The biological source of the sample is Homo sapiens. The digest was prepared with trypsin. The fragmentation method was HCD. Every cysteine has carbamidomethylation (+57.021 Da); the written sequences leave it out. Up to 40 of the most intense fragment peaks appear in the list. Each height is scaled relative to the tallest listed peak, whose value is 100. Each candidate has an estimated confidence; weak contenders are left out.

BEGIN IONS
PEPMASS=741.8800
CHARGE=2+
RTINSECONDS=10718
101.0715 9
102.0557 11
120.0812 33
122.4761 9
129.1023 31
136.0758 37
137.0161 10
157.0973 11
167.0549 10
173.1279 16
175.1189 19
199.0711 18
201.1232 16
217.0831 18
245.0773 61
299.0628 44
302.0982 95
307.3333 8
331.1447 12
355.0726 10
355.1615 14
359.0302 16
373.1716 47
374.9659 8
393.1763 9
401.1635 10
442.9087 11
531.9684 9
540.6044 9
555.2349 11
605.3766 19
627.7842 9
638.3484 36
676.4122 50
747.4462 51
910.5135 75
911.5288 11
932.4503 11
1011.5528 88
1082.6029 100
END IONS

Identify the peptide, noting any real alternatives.
N(deam)EGVATYAAAVLFR, probability 99%

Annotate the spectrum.
102.06: Imm-E, 120.08: Imm-F, 129.10: int. GV-CO, 136.08: Imm-Y, 157.10: int. GV, 175.12: y1, 217.08: a2, 245.08: b2, 302.10: b3, 373.17: a4, 401.16: b4, 555.23: b6-H2O, 605.38: y5, 676.41: y6, 747.45: y7, 910.51: y8, 1011.55: y9, 1082.60: y10

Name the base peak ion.
That's y10 at m/z 1082.6029, in other words the last 10 residues (ATYAAAVLFR), charge 1+.

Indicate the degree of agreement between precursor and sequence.
The mass error is -4.0 ppm, as the calculated m/z is 741.8830.